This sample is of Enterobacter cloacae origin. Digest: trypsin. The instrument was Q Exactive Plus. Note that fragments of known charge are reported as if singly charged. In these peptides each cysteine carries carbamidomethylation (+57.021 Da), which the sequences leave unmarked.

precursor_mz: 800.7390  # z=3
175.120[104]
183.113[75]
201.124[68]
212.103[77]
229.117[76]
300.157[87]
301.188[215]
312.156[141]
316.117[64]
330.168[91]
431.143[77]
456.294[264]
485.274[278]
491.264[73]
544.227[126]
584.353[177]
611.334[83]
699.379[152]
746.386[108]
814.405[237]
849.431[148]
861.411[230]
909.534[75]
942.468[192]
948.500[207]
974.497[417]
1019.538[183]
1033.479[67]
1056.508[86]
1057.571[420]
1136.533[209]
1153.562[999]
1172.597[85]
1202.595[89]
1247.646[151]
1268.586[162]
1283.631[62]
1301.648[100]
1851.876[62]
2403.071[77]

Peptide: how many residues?
Its length is 21 residues.

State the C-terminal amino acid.
The residue is arginine (R).

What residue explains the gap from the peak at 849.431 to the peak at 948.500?
Observed 99.069, residue mass 99.068, matched to valine (V).

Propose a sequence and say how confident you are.
AKYQNMLVAIDPNQDDQPALR
Match probability: 99%

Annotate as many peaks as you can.
  175.120 y1
  183.113 b2-NH3
  201.124 internal-ID-CO
  212.103 internal-PN
  229.117 internal-ID
  300.157 internal-AID
  456.294 y4
  491.264 b4
  584.353 y5
  699.379 y6
  814.405 y7
  849.431 b7
  942.468 y8
  948.500 b8
  1019.538 b9
  1056.508 y9
  1136.533 y10-NH3
  1153.562 y10
  1247.646 b11
  1268.586 y11

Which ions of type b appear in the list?
b4, b7, b8, b9 and b11.

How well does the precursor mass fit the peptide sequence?
The calculated m/z equals 800.7374; accordingly, the error equals +2.0 ppm.

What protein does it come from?
Universal stress protein E (DM877_23615, A0A4Q2E3F2), residues 2 to 22; number of other genes with the same peptide: 6.